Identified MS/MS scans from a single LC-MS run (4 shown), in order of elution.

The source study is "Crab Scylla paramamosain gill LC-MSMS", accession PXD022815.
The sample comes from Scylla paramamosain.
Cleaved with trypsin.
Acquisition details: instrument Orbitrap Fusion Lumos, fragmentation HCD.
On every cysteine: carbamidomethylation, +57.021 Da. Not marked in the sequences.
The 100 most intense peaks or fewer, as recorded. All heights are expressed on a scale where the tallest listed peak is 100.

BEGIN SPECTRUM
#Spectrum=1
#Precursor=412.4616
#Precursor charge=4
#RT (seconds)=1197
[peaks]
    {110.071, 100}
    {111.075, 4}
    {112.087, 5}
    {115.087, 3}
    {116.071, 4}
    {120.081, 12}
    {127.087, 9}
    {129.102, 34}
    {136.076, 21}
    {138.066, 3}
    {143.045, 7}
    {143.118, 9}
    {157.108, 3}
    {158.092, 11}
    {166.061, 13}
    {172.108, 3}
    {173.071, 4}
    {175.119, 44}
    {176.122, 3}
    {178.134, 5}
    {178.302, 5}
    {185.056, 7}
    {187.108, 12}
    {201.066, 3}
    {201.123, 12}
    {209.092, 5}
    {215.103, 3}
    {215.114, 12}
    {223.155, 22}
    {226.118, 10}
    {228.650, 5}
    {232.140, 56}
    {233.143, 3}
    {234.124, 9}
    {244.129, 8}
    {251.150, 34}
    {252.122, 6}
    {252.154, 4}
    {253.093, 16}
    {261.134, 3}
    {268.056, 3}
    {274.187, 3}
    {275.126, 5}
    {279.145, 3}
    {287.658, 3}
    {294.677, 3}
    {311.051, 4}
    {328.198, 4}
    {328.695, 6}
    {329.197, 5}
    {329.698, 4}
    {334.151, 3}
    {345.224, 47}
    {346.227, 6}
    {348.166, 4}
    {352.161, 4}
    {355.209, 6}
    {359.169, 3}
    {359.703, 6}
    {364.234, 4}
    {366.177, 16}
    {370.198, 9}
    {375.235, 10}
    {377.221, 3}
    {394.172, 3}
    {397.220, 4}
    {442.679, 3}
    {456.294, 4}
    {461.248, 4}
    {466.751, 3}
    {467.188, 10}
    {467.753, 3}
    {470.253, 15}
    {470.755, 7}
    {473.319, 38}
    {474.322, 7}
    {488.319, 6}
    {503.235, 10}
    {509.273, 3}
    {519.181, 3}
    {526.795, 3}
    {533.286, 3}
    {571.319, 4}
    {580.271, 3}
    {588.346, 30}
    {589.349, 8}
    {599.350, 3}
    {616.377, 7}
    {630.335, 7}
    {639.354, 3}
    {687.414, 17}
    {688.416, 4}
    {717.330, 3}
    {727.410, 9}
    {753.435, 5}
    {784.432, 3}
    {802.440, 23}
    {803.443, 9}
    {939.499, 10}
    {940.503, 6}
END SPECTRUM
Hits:
1. NDDIHLHDVDKIGR: almost certain, 99%
Share of listed intensity explained: 66%
What each peak is: H immonium (110.071); H immonium 13C (111.075); R-NH3 immonium (112.087); y1-H2O (157.108); y1-NH3 (158.092); y1 (175.119); y1 13C (176.122); int(DV-CO) (187.108); int(DV) (215.103); y2-NH3 (215.114); int(IH-CO) (223.155); y4-NH3++ (228.650); y2 (232.140); y2 13C (233.143); int(DK) (244.129); int(IH) (251.150); int(IH) 13C (252.154); int(HD) (253.093); y5++ (294.677); y3-NH3 (328.198); y3 (345.224); y3 13C (346.227); int(HDV) (352.161); int(IHL) (364.234); int(DIH) (366.177); y10+++ (397.220); y4-NH3 (456.294); y8-H2O++ (461.248); int(HDVD) (467.188); y8++ (470.253); y8++ 13C (470.755); y4 (473.319); y4 13C (474.322); int(HLHD) (503.235); y9++ (526.795); y5-NH3 (571.319); y5 (588.346); y5 13C (589.349); y6 (687.414); y6 13C (688.416); y7-H2O (784.432); y7 (802.440); y7 13C (803.443); y8 (939.499); y8 13C (940.503)

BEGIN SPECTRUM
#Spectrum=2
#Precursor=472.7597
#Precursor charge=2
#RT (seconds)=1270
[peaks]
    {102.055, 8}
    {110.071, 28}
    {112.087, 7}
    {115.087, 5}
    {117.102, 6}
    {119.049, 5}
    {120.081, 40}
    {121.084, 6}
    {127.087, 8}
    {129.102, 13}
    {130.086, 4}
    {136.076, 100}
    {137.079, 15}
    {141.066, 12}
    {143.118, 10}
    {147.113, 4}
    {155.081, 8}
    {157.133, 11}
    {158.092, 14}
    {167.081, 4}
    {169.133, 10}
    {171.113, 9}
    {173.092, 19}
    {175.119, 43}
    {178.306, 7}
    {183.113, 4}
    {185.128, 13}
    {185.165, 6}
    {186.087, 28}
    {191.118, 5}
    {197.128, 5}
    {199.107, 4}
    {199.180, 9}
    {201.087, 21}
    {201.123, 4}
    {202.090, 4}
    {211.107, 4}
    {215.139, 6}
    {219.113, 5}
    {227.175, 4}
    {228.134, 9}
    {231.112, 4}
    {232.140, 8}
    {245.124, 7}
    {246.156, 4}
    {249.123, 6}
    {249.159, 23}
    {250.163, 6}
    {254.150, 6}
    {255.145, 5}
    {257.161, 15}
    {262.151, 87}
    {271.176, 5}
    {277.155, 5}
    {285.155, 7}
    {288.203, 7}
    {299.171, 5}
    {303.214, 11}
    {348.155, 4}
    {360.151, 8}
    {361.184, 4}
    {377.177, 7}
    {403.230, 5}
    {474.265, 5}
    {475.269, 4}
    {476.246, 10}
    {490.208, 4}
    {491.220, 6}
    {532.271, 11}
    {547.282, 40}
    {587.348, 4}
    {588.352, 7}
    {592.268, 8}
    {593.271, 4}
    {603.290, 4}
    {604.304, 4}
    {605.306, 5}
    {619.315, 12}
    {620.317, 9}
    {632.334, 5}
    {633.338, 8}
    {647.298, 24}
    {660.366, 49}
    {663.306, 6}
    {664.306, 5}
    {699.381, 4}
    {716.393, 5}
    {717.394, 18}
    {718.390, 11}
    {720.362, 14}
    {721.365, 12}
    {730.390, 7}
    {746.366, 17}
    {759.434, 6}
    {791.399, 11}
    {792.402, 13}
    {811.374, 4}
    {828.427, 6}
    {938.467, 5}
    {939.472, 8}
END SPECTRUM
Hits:
1. GGAVLAVDSR: almost certain, 99%
Share of listed intensity explained: 29%
What each peak is: R-NH3 immonium (112.087); a3 (158.092); y1 (175.119); b3 (186.087); int(GAV) (228.134); y2-NH3 (245.124); a4 (257.161); y2 (262.151); b4 (285.155); y3-NH3 (360.151); y3 (377.177); y4 (476.246); y5 (547.282); y6 (660.366); y7 (759.434)
Looks chimeric with: YLAEFATSNDRK/3 at m/z 472.24, with y1 (147.113); b2 (277.155); y2 (303.214); y5 (619.315); y6 (720.362); y7 (791.399); y8 (938.467)

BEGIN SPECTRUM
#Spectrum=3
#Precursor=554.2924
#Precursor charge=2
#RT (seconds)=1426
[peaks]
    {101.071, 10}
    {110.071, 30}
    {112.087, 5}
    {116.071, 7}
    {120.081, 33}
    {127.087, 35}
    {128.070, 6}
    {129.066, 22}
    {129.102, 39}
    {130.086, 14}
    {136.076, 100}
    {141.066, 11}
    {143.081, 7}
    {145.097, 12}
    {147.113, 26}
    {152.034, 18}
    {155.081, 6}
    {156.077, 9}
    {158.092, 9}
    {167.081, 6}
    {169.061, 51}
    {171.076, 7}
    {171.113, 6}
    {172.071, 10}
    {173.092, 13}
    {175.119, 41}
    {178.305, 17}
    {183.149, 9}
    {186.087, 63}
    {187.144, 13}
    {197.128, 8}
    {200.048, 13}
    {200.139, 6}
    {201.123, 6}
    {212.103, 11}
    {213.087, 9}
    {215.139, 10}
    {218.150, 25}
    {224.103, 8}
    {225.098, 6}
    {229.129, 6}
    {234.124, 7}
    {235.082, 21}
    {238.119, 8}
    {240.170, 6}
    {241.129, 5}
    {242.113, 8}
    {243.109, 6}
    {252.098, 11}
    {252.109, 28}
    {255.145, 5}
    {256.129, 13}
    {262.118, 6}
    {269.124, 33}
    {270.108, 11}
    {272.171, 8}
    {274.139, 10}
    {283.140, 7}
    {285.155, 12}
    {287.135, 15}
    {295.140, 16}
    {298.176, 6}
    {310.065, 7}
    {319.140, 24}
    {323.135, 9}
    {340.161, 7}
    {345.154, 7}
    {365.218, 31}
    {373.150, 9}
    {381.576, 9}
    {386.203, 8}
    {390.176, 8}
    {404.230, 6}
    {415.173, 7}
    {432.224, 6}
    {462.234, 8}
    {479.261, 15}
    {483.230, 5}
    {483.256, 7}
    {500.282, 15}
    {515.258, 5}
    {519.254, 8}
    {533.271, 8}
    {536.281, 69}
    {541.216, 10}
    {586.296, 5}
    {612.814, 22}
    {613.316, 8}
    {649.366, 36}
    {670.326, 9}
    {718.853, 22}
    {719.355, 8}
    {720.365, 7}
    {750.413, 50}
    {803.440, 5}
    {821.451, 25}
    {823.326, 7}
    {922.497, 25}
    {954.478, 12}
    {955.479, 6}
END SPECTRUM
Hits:
1. GQTATLGNFAK: almost certain, 99%
Share of listed intensity explained: 46%
What each peak is: Q immonium (101.071); F immonium (120.081); y1-H2O (129.102); y1-NH3 (130.086); y1 (147.113); a2 (158.092); b2-NH3 (169.061); b2 (186.087); y2-H2O (200.139); y2-NH3 (201.123); y2 (218.150); int(TAT-H2O) (256.129); b3-H2O (269.124); b3-NH3 (270.108); int(TAT) (274.139); int(LGN) (285.155); b3 (287.135); int(GNF) (319.140); b4-H2O (340.161); y3 (365.218); int(TLGN) (386.203); int(GNFA) (390.176); int(LGNF) (432.224); y4-NH3 (462.234); y4 (479.261); y5-NH3 (519.254); y5 (536.281); y6 (649.366); y7 (750.413); y8-H2O (803.440); y8 (821.451); y9 (922.497)

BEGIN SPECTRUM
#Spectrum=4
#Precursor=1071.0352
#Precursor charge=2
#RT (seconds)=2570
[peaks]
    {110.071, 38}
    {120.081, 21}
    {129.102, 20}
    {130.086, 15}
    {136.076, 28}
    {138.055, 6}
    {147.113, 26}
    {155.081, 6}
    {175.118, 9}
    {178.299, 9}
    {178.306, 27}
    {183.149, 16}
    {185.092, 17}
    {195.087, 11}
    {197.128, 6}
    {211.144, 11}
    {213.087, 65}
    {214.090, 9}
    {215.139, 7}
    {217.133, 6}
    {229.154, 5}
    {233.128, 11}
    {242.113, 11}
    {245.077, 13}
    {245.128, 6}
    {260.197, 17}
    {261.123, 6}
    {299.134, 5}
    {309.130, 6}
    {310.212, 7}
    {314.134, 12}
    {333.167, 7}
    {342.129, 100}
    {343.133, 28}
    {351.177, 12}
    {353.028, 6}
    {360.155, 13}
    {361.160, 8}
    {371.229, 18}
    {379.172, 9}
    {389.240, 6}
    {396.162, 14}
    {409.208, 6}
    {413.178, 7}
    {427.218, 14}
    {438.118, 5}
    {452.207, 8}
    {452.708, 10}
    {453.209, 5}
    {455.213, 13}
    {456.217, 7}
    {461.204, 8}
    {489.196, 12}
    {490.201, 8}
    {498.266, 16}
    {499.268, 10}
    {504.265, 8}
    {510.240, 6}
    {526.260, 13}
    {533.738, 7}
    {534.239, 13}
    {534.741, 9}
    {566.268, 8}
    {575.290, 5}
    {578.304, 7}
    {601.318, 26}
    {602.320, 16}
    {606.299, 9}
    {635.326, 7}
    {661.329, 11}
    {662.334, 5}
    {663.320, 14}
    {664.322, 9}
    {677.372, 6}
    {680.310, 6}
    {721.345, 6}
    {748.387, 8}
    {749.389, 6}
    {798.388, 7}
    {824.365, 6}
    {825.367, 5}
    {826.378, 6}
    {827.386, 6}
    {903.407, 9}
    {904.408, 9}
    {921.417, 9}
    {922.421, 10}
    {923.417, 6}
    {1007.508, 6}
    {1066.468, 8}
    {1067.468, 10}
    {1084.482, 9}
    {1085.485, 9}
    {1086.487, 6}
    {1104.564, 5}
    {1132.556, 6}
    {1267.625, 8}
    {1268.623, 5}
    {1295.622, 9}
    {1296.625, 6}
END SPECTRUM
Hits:
1. YPGSGGGIHGGGSPIVFPDEIK: highly likely, 90%
Share of listed intensity explained: 49%
What each peak is: H immonium (110.071); F immonium (120.081); y1-H2O (129.102); y1-NH3 (130.086); Y immonium (136.076); y1 (147.113); a2 (233.128); int(PGS) (242.113); y2 (260.197); b2 (261.123); int(PGSG) (299.134); int(HGGG) (309.130); int(PIV) (310.212); int(PDE) (342.129); int(PDE) 13C (343.133); int(FPD) (360.155); y3-H2O (371.229); y3 (389.240); int(PGSGGG) (413.178); int(PDEI) (455.213); int(PDEI) 13C (456.217); int(FPDE) (489.196); int(FPDE) 13C (490.201); y4 (504.265); b13-H2O++ (533.738); y5 (601.318); y5 13C (602.320); y6 (748.387); y6 13C (749.389); a9 (798.388); b9 (826.378); b9 13C (827.386); b11-H2O (922.421); b11-H2O 13C (923.417); b13-H2O (1066.468); b13-H2O 13C (1067.468); b13 (1084.482); b13 13C (1085.485); b13 13C2 (1086.487)